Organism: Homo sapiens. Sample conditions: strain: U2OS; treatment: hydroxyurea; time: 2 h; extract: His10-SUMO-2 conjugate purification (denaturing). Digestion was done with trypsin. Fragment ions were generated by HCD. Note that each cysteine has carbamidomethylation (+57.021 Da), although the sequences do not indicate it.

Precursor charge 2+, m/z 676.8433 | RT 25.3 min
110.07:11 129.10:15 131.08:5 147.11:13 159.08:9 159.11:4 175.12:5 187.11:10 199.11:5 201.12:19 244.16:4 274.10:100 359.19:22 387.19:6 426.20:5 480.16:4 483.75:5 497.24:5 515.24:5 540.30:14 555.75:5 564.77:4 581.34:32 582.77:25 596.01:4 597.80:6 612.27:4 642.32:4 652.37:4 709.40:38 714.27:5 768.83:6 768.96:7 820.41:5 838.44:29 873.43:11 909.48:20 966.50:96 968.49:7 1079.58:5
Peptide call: SADIGAEGAPSHLK (confidence 0.99)
Modifications: none
Formula: C57H93N17O21
Calculated mass: 1351.6732 Da
Precursor error: -0.8 ppm
Explained intensity: 77%
Bond coverage: 9 of 13
Protein: Zinc finger protein 646 (ZNF646, O15015)
Species: Homo sapiens
Fragment annotation:
110.07 11 immonium H
129.10 15 y1-H2O
131.08 5 a2
147.11 13 y1
159.08 9 b2
159.11 4 unassigned
175.12 5 unassigned
187.11 10 unassigned
199.11 5 unassigned
201.12 19 unassigned
244.16 4 unassigned
274.10 100 b3
359.19 22 a4
387.19 6 b4
426.20 5 b5-H2O
480.16 4 unassigned
483.75 5 y10^2+
497.24 5 b6-H2O
515.24 5 b6
540.30 14 y11^2+
555.75 5 unassigned
564.77 4 unassigned
581.34 32 y5
582.77 25 unassigned
596.01 4 unassigned
597.80 6 y12^2+
612.27 4 unassigned
642.32 4 unassigned
652.37 4 y6
709.40 38 y7
714.27 5 unassigned
768.83 6 unassigned
768.96 7 unassigned
820.41 5 unassigned
838.44 29 y8
873.43 11 unassigned
909.48 20 y9
966.50 96 y10
968.49 7 unassigned
1079.58 5 y11